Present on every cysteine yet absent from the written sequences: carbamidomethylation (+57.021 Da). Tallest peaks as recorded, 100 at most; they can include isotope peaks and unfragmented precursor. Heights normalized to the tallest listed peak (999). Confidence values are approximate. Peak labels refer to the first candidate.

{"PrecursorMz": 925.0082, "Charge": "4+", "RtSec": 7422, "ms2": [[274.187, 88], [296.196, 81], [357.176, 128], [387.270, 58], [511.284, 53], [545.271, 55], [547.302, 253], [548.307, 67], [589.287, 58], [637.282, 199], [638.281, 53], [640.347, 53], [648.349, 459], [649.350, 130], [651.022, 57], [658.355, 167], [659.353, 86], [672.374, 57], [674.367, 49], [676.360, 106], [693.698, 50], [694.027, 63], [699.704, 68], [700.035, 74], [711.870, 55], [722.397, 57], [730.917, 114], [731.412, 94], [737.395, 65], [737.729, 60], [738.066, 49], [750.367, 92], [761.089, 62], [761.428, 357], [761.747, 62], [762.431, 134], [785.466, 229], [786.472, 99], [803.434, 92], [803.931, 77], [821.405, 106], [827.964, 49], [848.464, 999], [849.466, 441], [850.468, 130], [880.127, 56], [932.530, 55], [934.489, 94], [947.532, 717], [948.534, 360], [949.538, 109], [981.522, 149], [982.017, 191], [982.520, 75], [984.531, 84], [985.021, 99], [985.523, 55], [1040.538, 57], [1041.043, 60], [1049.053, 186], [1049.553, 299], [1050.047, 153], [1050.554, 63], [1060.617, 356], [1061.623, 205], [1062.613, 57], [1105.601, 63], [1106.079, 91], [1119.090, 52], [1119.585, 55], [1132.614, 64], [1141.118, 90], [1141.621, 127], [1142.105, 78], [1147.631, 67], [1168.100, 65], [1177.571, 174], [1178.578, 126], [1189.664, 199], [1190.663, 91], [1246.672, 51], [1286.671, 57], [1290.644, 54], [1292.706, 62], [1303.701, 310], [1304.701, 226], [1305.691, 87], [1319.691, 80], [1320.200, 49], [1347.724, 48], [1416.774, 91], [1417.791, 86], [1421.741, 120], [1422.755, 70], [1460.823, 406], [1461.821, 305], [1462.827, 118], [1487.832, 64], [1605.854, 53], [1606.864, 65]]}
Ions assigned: y7 (848.464); y8 (947.532); y5 (648.349); y7 isotope (849.466); b13 (1460.823); y8 isotope (948.534); y6 (761.428); y9 (1060.617); y11 (1303.701); b13 isotope (1461.821); b19++ isotope (1049.553); y4 (547.302); y11 isotope (1304.701); y9 isotope (1061.623); y10 (1189.664); internal PPPSEE (637.282); b19++ (1049.053); b6-H2O (658.355); b19++ 2nd isotope (1050.047); y6 isotope (762.431); y5 isotope (649.350); y7 2nd isotope (850.468); internal LNE (357.176); b21++ isotope (1141.621); b13 2nd isotope (1462.827); b13++ (730.917); y8 2nd isotope (949.538); b6 (676.360); y10 isotope (1190.663); y12 (1416.774); b21++ (1141.118); y2 (274.187); b6-H2O isotope (659.353); b18++ (984.531); b3-H2O (296.196); y4 isotope (548.307); b21-NH3++ (1132.614); y13 (1487.832); b20++ (1105.601); b19++ 3rd isotope (1050.554); y3 (387.270); b13-NH3++ (722.397); y11-NH3 (1286.671); y20++ isotope (1119.585); internal PPPSEE isotope (638.281); b5-H2O (511.284); y20++ (1119.090); b12++ (674.367); b15++ (827.964); b12 (1347.724)
Likeliest peptide: ITVNTFPPQVHLLPPPSEELALNELVSLTCLVR
Confidence in the match: 0.99
Formula: C168H274N42O49S | Mass error: +2.1 ppm | Explained intensity: 70% | Residues whose order the peaks leave open: I1-F6, P7-L12, P16-E18, V32-R33

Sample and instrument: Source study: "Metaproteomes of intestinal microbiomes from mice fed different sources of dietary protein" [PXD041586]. Protein digestion was performed with trypsin. The fragmentation method was HCD, and the measurements were made on Q Exactive HF.